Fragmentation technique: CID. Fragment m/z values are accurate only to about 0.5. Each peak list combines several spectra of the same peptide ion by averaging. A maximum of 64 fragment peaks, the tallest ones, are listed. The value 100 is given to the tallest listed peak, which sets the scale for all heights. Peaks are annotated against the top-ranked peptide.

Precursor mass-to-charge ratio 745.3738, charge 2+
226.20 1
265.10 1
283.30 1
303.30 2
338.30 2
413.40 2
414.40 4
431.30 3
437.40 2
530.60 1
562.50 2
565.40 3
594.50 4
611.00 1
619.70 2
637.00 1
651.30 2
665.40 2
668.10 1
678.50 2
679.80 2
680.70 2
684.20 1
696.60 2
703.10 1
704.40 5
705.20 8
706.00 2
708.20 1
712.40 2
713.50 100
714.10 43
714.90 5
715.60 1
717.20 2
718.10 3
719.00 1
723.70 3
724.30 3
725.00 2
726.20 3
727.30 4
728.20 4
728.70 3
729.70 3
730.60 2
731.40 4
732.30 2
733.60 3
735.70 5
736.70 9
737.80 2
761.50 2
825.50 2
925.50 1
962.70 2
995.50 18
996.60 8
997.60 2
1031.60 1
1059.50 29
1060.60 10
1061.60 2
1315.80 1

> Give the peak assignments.
565.40: y4, 678.50: y5 +I, 962.70: y7 +HM[Oxidation], 1059.50: y8 +P, 594.50: y9++ +K, 431.30: b4, 414.40: b4-NH3, 736.70: prec-H2O++, 1060.60: y8 iso1

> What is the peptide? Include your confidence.
MGNKPHM[Oxidation]IQVYR
Probability correct: 0.99

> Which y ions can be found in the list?
y4, y5, y7, y8 and y9.